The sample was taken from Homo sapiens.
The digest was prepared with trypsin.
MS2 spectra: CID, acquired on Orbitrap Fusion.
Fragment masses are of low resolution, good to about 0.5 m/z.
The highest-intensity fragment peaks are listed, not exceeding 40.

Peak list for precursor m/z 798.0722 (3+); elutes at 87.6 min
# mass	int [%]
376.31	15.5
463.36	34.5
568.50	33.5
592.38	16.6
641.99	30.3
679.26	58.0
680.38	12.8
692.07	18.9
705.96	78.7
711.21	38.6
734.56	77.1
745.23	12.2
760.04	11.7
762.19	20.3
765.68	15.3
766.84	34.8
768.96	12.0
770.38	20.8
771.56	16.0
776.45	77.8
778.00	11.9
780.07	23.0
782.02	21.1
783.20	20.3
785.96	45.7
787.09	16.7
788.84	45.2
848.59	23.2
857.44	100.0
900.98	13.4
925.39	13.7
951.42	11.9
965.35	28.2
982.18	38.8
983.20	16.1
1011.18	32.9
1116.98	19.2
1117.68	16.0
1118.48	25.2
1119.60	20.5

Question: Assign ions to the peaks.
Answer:
- y(1), 376.31
- y(2), 463.36
- y(3), 592.38
- y(4), 679.26
- y(6), 925.39
- y(7), 982.18
- b(4), 745.23
- b(7)^2, 568.50
- b(8)^2, 641.99
- b(9)^2, 705.96
- b(10)^2, 734.56
- b(12)^2, 857.44
- b(13)^2, 900.98
- b(7)-NH3, 1118.48
- b(12)-H2O^2, 848.59
- b(14)^2 or y(7)-NH3, 965.35
- y(4) 13C, 680.38
- y(7) 13C, 983.20
- b(7)-NH3 13C, 1119.60

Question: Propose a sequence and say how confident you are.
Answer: [+229.1629]-VRPYFNEFQGMDSESK[+229.1629]
Chance of being right: 99%
Next best: none

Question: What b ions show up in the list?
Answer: b4, b7, b8, b9, b10, b12 and b13.

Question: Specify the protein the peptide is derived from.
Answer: Roundabout homolog 2 (ROBO2, Q9HCK4), residues 712 to 727.

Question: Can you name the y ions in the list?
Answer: y1, y2, y3, y4, y6 and y7.